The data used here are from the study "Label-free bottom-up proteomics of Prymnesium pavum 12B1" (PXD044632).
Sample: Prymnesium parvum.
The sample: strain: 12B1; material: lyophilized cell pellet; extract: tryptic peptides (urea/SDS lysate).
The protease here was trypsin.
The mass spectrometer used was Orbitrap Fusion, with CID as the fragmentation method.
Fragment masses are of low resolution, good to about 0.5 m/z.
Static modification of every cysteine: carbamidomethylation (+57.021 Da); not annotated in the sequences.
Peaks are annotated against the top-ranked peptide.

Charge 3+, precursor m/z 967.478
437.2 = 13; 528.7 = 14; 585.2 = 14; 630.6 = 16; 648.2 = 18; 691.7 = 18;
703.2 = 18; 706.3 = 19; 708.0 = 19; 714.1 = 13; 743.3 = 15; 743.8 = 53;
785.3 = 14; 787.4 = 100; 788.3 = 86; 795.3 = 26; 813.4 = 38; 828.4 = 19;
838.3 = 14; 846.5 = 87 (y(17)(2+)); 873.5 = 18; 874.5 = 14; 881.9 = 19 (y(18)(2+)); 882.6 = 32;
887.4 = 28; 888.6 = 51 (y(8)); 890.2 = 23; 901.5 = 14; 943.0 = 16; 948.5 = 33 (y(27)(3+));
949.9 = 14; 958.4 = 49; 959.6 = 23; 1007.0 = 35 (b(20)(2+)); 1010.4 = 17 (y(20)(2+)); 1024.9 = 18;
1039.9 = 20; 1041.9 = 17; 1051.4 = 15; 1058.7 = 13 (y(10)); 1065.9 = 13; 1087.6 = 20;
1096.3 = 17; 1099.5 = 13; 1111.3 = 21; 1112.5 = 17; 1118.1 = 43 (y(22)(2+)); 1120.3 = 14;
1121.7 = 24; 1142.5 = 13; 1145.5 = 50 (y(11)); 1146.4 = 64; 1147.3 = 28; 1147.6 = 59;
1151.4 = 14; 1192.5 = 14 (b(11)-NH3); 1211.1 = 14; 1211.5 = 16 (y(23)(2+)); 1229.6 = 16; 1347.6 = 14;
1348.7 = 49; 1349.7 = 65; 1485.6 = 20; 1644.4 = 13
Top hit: GASYTWSQQEAPGAHALSVAPGYVTVPR (0.90)
Modifications: none | Calculated monoisotopic mass: 2899.4253 Da | Explained intensity: 22% | Backbone bonds with an ion: 9 of 27 | From protein: Uncharacterized protein (AB1Y20_005094, A0AB34J5A3) | Taxon: Prymnesium parvum